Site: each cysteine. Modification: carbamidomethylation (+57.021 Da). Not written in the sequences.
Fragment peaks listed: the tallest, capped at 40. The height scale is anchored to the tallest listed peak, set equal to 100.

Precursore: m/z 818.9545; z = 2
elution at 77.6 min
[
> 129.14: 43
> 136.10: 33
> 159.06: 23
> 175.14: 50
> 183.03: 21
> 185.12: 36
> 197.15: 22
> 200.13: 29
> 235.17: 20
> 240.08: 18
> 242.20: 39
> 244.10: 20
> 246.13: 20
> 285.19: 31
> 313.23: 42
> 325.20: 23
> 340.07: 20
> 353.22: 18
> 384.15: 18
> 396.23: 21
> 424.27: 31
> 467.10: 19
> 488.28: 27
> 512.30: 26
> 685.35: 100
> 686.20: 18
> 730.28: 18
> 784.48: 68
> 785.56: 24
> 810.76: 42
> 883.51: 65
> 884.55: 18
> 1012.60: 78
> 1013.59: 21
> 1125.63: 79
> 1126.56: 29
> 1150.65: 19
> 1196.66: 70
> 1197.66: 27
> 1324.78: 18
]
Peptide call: AGLAQALEVVPVNEAR
Confidence in the match: near certain, 99%
Close rivals: none found
Formula: C71H121N21O23 | Theoretical neutral mass: 1635.8944 Da | Error: +0.0 ppm | Intensity explained: 67% | Source protein: Exopolyphosphatase 2 (MSMEG_5413, A0R3B6) | Residues: 196-211 | Precursor neutral mass: 1635.894 Da
Marked peaks: [(129.14, "b2+"), (175.14, "y1+"), (242.20, "b3+"), (246.13, "y2+"), (285.19, "a4+"), (313.23, "b4+"), (424.27, "b5-NH3+"), (512.30, "b6+"), (685.35, "y6+"), (686.20, "y6+ 13C"), (784.48, "y7+"), (785.56, "y7+ 13C"), (883.51, "y8+"), (884.55, "y8+ 13C"), (1012.60, "y9+"), (1013.59, "y9+ 13C"), (1125.63, "y10+"), (1126.56, "y10+ 13C"), (1196.66, "y11+"), (1197.66, "y11+ 13C"), (1324.78, "y12+")]

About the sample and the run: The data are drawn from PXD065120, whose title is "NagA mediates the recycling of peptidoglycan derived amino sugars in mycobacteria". This one is from Mycolicibacterium smegmatis. Sample conditions: material: whole cells; medium: Middlebrook 7H9; time: mid-exponential phase (OD600 0.8); genotype: nagA deletion mutant. Peptides were produced with trypsin as the protease. For these measurements the instrument was Orbitrap Fusion. Fragment masses are of low resolution, good to about 0.5 m/z.